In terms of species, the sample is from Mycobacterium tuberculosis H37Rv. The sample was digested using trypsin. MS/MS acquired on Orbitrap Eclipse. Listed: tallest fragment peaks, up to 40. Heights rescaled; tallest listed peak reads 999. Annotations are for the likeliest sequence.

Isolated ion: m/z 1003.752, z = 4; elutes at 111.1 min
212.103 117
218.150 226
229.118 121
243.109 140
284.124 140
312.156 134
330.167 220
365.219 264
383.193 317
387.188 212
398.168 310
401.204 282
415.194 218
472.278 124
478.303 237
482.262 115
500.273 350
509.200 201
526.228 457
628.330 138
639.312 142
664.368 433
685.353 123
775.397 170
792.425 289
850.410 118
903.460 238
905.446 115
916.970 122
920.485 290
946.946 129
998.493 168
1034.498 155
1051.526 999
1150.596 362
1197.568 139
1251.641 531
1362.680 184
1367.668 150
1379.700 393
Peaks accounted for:
mz,ion
218.150,y2+ +AK
365.219,y3+ +F
478.303,y4+ +L
664.368,y6+ +GE
792.425,y7+ +Q
920.485,y8+ +Q
1051.526,y9+ +M
1150.596,y10+ +V
1251.641,y11+ +T
1379.700,y12+ +Q
229.118,b2+ +LD
330.167,b3+ +T
401.204,b4+ +A
500.273,b5+ +V
628.330,b6+ +Q
685.353,b7+ +G
775.397,y7-NH3+
903.460,y8-NH3+
1034.498,y9-NH3+
1362.680,y12-NH3+
312.156,b3-H2O+
383.193,b4-H2O+
482.262,b5-H2O+
472.278,a5+
243.109,int. NQ
284.124,int. PGE
387.188,int. DTAV
398.168,int. PGEN
526.228,int. PGENQ
639.312,int. PGENQI
Call: LDTAVQGIEGTYIHAVYYPGENQIQTVMQQGELFAK 0.90
Chemical formula: C180H275N45O57S | Calculated monoisotopic mass: 4010.9724 Da | Explained intensity: 85% | Bond coverage: 16 of 35 | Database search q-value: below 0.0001 | Protein's organism: Mycobacterium tuberculosis | Order not fixed by the main ion series: L1-D2, I8-I24, G31-E32, A35-K36